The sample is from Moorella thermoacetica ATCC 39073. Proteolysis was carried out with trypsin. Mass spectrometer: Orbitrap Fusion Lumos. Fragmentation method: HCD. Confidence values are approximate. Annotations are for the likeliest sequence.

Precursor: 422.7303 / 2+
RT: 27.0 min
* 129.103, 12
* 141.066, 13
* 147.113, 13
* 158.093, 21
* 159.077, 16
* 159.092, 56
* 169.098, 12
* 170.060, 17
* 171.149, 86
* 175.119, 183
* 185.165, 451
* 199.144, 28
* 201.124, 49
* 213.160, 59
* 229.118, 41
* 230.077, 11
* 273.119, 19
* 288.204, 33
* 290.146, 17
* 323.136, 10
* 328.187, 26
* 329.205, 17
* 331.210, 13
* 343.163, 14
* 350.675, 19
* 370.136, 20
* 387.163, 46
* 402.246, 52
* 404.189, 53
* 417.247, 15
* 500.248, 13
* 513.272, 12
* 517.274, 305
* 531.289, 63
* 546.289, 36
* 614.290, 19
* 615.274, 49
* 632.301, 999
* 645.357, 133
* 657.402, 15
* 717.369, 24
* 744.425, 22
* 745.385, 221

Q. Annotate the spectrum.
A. 632.301 = y5, 185.165 = a2, 517.274 = y4, 745.385 = y6, 175.119 = y1, 213.160 = b2, 404.189 = y3, 201.124 = int ID-28, 615.274 = y5-17, 387.163 = y3-17, 229.118 = int ID, 328.187 = b3, 158.093 = y1-17, 273.119 = y2-17, 614.290 = y5-18, 290.146 = y2, 343.163 = int DLN, 500.248 = y4-17, 230.077 = int ND

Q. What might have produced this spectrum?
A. VIDLNDR (confidence 99%)
Probable co-eluting peptide: VVVEEIR (2+), giving 199.144 = b2, 288.204 = y2, 417.247 = y3, 546.289 = y4, 645.357 = y5, 744.425 = y6